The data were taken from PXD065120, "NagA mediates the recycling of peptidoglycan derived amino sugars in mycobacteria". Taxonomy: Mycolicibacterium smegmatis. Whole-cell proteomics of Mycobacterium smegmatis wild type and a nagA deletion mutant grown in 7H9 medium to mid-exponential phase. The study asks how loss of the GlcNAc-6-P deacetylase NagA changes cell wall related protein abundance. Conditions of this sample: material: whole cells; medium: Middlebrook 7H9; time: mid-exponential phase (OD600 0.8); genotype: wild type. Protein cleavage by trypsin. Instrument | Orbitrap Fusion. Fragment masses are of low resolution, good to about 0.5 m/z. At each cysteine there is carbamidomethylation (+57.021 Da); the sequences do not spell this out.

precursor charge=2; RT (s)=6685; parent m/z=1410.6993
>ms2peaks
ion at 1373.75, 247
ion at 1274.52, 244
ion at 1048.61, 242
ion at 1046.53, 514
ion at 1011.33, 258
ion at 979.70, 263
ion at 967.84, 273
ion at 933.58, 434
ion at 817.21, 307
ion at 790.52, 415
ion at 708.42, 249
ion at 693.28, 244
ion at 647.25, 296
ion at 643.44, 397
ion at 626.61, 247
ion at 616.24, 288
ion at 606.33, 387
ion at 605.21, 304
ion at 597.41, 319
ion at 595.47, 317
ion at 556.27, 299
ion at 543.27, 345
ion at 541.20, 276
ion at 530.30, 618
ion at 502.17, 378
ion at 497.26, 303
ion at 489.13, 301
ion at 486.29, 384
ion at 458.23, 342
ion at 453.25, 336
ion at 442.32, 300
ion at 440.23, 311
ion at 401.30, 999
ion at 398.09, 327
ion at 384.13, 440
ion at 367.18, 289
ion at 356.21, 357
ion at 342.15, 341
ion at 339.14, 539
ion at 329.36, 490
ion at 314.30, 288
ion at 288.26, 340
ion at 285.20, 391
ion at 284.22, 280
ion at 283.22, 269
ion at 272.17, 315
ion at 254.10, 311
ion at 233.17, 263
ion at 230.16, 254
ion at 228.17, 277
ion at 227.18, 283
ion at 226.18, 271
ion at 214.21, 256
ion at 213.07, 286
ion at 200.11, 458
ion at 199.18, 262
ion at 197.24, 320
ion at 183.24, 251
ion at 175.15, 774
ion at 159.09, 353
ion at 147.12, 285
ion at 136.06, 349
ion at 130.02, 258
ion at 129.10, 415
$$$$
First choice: IGNVLYEDFEPVAVLDWEMATVGPR (strong, 90%)
Mass error: +0.0 ppm
Share of listed intensity explained: 24%
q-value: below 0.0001
Protein match: Phosphotransferase enzyme family protein (MSMEG_2042, A0QU15)
Precursor neutral mass: 2819.384 Da
Peak assignments: 175.15 [y(1)] | 1046.53 [y(9)] | 329.36 [y(3)] | 384.13 [b(4)] | 285.20 [b(3)] | 356.21 [a(4)] | 159.09 [immonium W] | 136.06 [immonium Y] | 272.17 [y(2)] | 254.10 [y(2)-H2O] | 497.26 [b(5)] | 367.18 [b(4)-NH3] | 1373.75 [y(12)] | 1274.52 [y(11)]